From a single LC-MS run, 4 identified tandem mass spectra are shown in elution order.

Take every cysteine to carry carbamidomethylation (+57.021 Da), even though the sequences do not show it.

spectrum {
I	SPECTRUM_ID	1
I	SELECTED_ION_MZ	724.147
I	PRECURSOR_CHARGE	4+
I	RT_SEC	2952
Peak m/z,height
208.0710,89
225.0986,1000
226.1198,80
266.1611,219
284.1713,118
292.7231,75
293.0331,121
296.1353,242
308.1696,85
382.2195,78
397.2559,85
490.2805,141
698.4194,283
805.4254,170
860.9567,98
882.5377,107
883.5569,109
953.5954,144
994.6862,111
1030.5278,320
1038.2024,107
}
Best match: SHANIGTIGHVDHGKTTLTAAITTVLHK 90%
Order not shown by the fragments: S1-H2, N4-A20, A21-I22, T23-V25, H27-K28
Labelled peaks:
- 225.0986: b2
- 266.1611: y2-H2O
- 284.1713: y2
- 296.1353: b3
- 308.1696: int. IGH
- 397.2559: y3
- 698.4194: y6
- 882.5377: y8

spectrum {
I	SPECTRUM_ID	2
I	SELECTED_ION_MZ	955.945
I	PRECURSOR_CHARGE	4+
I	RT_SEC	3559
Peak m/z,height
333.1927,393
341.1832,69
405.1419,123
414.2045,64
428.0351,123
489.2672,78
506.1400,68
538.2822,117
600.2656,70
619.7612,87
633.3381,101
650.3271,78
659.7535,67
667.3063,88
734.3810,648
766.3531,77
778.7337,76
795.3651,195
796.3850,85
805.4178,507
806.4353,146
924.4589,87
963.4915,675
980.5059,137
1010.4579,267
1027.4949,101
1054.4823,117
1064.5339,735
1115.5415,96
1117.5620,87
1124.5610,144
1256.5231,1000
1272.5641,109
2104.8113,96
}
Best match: IGETHEGASQMDWMEQEQERGITITSAATTAQWK 90%
Order not shown by the fragments: I1-E6, G7-A8, S9-Q10, M11-D12, W13-M14, E15-I24, S26-A27, T30-Q32, W33-K34
Labelled peaks:
- 333.1927: y2
- 619.7612: b12-H2O^2
- 633.3381: y5
- 667.3063: b6
- 734.3810: y6
- 795.3651: b8
- 805.4178: y7
- 963.4915: y9
- 1010.4579: b10
- 1064.5339: y10
- 1124.5610: y20^2
- 1256.5231: b12

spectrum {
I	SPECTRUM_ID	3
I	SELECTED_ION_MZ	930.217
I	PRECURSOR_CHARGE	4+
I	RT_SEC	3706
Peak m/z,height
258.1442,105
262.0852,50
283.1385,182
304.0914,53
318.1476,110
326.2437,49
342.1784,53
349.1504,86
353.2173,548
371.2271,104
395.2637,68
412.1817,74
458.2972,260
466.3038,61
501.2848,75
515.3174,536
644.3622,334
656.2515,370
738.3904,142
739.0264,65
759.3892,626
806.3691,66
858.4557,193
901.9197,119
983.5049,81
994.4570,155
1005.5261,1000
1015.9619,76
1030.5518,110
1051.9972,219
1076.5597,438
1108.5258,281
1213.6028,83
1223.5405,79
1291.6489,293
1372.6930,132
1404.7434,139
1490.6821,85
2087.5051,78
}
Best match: VLKSAIANAEHNYEM(+15.99)DANNLVISQAFVDEGPTLK 90%
Order not shown by the fragments: V1-D16, A17-N18, N19-L20, S23-Q24, P31-K34
Labelled peaks:
- 326.2437: int. LVI
- 342.1784: int. NNL
- 458.2972: y4
- 515.3174: y5
- 644.3622: y6
- 739.0264: b20^3
- 759.3892: y7
- 858.4557: y8
- 901.9197: b16^2
- 994.4570: b18^2
- 1005.5261: y9
- 1076.5597: y10
- 1291.6489: y12
- 1404.7434: y13

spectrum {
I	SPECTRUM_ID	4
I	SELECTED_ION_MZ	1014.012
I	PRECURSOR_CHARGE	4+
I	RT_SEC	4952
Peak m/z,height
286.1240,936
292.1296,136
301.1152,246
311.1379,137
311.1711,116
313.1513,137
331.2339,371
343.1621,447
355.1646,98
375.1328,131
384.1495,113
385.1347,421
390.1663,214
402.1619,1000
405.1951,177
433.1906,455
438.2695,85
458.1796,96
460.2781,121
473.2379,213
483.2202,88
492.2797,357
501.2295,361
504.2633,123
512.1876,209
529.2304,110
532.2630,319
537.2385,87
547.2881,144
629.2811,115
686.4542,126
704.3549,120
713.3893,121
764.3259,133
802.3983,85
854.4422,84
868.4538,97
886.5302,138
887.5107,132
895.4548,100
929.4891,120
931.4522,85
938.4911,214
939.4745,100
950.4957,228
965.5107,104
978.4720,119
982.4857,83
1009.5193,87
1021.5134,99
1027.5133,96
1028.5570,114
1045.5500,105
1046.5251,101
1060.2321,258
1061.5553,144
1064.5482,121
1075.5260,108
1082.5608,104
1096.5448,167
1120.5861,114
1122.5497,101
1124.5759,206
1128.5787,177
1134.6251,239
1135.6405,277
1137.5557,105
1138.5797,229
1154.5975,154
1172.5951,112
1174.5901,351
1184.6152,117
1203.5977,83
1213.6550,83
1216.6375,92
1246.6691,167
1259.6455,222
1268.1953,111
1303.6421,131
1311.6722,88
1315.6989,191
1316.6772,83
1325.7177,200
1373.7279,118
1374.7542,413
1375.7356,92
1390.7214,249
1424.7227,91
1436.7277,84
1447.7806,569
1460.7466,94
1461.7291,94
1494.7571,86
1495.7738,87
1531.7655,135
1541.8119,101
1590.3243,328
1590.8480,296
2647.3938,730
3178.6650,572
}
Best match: TNADVQDMPGMFVNTLALRMEAKEQQTFAELLELAK 90%
Order not shown by the fragments: T1-D4, D7-M8, P9-F12, N14-Q26, T27-F28, A29-E30, L34-K36
Labelled peaks:
- 286.1240: int. MPG
- 301.1152: int. NAD
- 331.2339: y3
- 343.1621: int. DVQ
- 375.1328: int. QDM
- 384.1495: b4-H2O
- 385.1347: b4-NH3
- 402.1619: b4
- 433.1906: int. PGMF
- 460.2781: y4
- 473.2379: a5
- 483.2202: b5-H2O
- 501.2295: b5
- 629.2811: b6
- 686.4542: y6
- 886.5302: y8
- 1009.5193: prec-H2O^4
- 1060.2321: y28^3
- 1134.6251: y10
- 1315.6989: y23-NH3^2
- 1373.7279: y24^2
- 2647.3938: y23
- 3178.6650: y28

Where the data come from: Experimental condition: organism: Bacillus sp. The peptides come from proteins digested with trypsin.